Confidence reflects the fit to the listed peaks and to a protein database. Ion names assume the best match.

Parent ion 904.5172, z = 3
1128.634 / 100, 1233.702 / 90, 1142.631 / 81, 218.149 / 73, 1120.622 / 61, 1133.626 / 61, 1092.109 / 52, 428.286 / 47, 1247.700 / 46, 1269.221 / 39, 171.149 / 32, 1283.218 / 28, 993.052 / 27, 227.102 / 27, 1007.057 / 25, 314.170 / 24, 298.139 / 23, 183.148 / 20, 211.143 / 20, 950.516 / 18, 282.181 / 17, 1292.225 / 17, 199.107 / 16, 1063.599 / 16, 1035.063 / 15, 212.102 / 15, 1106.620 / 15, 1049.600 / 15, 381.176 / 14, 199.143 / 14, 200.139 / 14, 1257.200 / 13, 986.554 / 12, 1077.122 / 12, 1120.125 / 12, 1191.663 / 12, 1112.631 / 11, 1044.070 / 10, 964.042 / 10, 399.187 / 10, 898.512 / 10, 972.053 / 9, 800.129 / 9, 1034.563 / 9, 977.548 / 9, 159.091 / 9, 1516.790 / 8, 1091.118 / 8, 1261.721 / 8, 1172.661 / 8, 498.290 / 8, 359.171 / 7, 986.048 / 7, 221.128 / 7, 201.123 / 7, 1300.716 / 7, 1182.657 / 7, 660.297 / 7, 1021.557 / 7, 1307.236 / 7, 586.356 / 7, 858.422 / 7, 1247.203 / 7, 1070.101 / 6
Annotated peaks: {"218.149": "y2", "428.286": "y4", "586.356": "y6", "800.129": "y21+++", "1257.200": "y22++", "199.143": "b2", "314.170": "b3", "498.290": "b5", "1172.661": "b10", "1300.716": "b11", "1516.790": "b13", "950.516": "b16++", "1007.057": "b17++", "1063.599": "b18++", "1092.109": "b19++", "1142.631": "b20++", "1247.700": "b22++", "1283.218": "b23++", "200.139": "y2-H2O", "201.123": "y2-NH3", "1133.626": "b20-H2O++", "171.149": "a2", "898.512": "parent-H2O+++", "183.148": "internal PL-CO", "199.107": "internal TP", "211.143": "internal PL", "282.181": "internal PLA"}
Leading candidate: VVDLALERYIQSERLNLLGTPLAK, near certain
Molecular formula: C122H207N33O36 | Share of listed intensity explained: 51% | Cleavages seen: 13 of 23 | Protein match: Trigger factor, N-terminal domain protein (Fjoh_1701, A5FJ86) | Species: Flavobacterium johnsoniae | Order not shown by the fragments: L4-A5, L6-I10, S12-E13, R14-N16, P21-L22

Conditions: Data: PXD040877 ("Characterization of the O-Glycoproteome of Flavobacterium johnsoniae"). Organism of origin: Flavobacterium johnsoniae UW101. The sample: strain: UW101; extract: SDS-PAGE gel bands, trypsin digest. Digestion of the proteins employed trypsin. Source instrument: Orbitrap Fusion Lumos.